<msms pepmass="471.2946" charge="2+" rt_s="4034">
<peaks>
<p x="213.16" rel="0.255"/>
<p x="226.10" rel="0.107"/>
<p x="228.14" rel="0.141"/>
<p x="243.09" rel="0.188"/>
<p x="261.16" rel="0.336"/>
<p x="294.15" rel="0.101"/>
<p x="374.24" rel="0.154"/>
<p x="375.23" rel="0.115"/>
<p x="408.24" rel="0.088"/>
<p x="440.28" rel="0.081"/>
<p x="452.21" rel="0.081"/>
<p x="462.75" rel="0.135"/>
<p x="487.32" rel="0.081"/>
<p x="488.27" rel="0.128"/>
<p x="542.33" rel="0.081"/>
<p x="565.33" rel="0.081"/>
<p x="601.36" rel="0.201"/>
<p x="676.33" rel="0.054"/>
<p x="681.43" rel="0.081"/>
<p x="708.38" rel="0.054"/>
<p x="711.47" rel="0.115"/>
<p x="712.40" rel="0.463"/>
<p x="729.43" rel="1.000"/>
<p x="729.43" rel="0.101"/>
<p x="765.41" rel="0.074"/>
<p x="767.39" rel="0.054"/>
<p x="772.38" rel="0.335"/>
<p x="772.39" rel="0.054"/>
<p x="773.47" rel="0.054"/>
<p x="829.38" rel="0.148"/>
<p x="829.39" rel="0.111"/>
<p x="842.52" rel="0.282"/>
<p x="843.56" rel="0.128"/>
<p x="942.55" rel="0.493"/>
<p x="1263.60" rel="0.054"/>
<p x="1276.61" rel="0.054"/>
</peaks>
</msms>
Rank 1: VLQNLLNK, confident, 99%
Calculated mass: 940.5706 Da
Intensity explained: 42%
Precursor neutral mass: 940.575 Da
Order not shown by the fragments: N7-K8
What each peak is: b2 at 213.16, y3 at 374.24, y4 at 487.32, y5 at 601.36, b6 at 681.43, y6-NH3 at 712.40, y6 at 729.43, y7 at 842.52

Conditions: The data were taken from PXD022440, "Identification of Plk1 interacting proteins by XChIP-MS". Species: Xenopus laevis. The study asks which chromatin-bound and nuclear proteins interact with Polo-like kinase 1 during unperturbed DNA replication in Xenopus egg extracts. Sperm nuclei replicated in extract for 15 or 60 minutes were cross-linked, their chromatin was sheared, and it was immunoprecipitated with anti-Plk1 or pre-immune control serum before shotgun proteomics. Sample conditions: material: chromatin immunoprecipitate from sperm nuclei replicated in egg extract; extract: formaldehyde cross-linked chromatin immunoprecipitation, in-gel tryptic digest. Digestion was done with trypsin. MS/MS acquired on TripleTOF 4600.